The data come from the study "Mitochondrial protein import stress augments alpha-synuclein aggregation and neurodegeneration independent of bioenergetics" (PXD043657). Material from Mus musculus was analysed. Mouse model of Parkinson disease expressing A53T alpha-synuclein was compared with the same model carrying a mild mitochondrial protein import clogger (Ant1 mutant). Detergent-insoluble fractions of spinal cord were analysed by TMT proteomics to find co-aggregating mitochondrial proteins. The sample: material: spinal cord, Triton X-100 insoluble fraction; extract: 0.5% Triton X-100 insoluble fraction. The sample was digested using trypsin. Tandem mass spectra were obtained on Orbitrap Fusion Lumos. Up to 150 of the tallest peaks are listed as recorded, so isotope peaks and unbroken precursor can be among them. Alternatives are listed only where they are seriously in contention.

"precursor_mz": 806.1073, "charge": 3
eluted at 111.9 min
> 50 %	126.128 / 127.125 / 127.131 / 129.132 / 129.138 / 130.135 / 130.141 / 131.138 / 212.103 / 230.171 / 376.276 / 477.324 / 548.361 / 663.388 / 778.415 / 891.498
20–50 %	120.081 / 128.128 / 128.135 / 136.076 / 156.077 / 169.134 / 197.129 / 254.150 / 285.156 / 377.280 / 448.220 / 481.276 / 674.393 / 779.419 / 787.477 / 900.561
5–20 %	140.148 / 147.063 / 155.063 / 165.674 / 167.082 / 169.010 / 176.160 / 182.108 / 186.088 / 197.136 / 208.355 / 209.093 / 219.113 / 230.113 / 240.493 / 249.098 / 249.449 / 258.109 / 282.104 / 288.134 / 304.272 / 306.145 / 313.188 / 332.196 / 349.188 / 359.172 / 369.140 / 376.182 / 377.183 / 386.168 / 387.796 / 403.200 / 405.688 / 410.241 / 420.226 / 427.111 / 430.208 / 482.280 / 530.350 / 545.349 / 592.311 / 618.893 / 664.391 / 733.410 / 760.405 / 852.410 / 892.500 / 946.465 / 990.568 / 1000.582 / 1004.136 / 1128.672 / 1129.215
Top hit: ASAFALQEQPVVNAVIDDATK[TMT6plex]
Estimated probability: 0.99
Competing matches: n/a
PTMs: a TMT 6/10/11-plex tag on K21
Molecular formula: C104[13C]4H175N26[15N]O35
Calculated monoisotopic mass: 2415.2848 Da
Precursor mass error: +6.3 ppm
Backbone bonds with an ion: 11 of 20
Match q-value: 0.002
From protein: Dihydrolipoyllysine-residue succinyltransferase component of 2-oxoglutarate dehydrogenase complex, mitochondrial (Dlst, Q9D2G2)
Position in protein: 288-308
Measured neutral mass: 2415.300 Da
Order taken from the database: A1-A3, L6-Q9, P10-A14
Fragment assignments: 230.171 (intact tag); 376.276 (y1); 127.131 (reporter ion); 477.324 (y2); 130.135 (reporter ion); 131.138 (reporter ion); 891.498 (y6); 130.141 (reporter ion); 548.361 (y3); 778.415 (y5); 129.132 (reporter ion); 129.138 (reporter ion); 663.388 (y4); 126.128 (reporter ion); 127.125 (reporter ion); 212.103 (b3-H2O); 169.134 (internal-PV-CO); 128.128 (reporter ion); 128.135 (reporter ion); 120.081 (F immonium); 285.156 (internal-VNA); 197.129 (internal-PV); 448.220 (b5); 481.276 (internal-PVVNA); 377.280 (y1 13C); 779.419 (y5 13C); 219.113 (internal-AF); 892.500 (y6 13C); 258.109 (internal-QE); 664.391 (y4 13C); 760.405 (y5-H2O); 359.172 (b4-H2O); 430.208 (b5-H2O); 946.465 (b9); 313.188 (internal-ALQ); 377.183 (b4); 306.145 (internal-SAF); 230.113 (b3); 420.226 (a5); 990.568 (y7); 386.168 (internal-QEQ); 349.188 (a4); 482.280 (internal-PVVNA 13C); 186.088 (internal-NA); 288.134 (internal-SAF-H2O); 332.196 (y4++); 410.241 (internal-PVVN); 530.350 (y3-H2O)